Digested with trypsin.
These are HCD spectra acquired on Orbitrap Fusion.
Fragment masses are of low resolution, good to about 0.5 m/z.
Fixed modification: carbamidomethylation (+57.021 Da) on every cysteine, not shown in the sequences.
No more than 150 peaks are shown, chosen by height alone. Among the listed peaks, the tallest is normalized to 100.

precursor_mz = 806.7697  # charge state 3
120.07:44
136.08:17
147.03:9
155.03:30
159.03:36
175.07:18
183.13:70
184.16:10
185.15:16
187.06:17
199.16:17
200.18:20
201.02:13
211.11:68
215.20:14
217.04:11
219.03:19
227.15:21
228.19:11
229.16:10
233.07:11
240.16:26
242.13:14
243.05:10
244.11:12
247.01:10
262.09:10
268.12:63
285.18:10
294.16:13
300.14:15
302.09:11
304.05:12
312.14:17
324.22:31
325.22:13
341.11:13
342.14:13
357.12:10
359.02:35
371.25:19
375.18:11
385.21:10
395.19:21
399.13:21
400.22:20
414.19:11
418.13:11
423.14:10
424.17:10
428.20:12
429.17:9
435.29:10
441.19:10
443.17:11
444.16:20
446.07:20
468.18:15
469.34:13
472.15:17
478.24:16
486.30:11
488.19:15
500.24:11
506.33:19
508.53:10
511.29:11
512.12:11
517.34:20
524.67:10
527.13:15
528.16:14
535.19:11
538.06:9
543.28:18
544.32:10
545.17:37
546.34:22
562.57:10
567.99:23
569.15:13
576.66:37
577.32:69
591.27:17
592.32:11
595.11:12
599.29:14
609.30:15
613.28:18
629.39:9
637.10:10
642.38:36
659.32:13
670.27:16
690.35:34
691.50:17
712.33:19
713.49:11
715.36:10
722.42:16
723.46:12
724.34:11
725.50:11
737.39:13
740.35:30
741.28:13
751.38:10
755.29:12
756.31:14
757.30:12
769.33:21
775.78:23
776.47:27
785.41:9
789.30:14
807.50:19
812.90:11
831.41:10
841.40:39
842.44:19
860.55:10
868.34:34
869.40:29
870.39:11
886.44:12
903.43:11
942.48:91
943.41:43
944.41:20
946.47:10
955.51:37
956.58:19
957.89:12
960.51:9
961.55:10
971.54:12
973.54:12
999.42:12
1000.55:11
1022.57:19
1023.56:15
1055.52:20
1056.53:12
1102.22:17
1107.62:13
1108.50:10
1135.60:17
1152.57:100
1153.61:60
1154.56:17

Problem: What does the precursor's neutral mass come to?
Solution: 2417.287 Da, the result of (m/z minus 1.00728) times 3.

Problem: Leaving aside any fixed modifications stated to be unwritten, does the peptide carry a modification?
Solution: The answer is no.

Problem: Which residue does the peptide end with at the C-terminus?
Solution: Arginine, i.e. R.

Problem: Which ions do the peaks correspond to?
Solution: 175.07 y1; 435.29 y3; 506.33 y4; 577.32 y5; 740.35 y6; 841.40 y7; 942.48 y8; 1055.52 y9; 1152.57 y10; 642.38 y11^2; 446.07 b5; 545.17 b6; 755.29 b8; 868.34 b9; 1022.57 b11; 1135.60 b12; 527.13 b6-18; 120.07 imm F; 136.08 imm Y; 741.28 y6 isotope; 842.44 y7 isotope; 943.41 y8 isotope; 1023.56 b11 isotope; 1056.53 y9 isotope; 1153.61 y10 isotope

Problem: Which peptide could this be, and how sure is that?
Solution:
1. AAGMDVPIIPGIMPITTYAAFLR, probability 99%

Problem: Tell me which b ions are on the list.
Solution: b5, b6, b8, b9, b11 and b12.

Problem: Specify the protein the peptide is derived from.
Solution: Methylenetetrahydrofolate reductase 2 (MET13, P53128), residues 206 to 228.

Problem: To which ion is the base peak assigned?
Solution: Ion y10 is the peak at m/z 1152.57: the last 10 residues (PITTYAAFLR), charge 1+.

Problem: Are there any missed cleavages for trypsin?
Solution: No site was missed.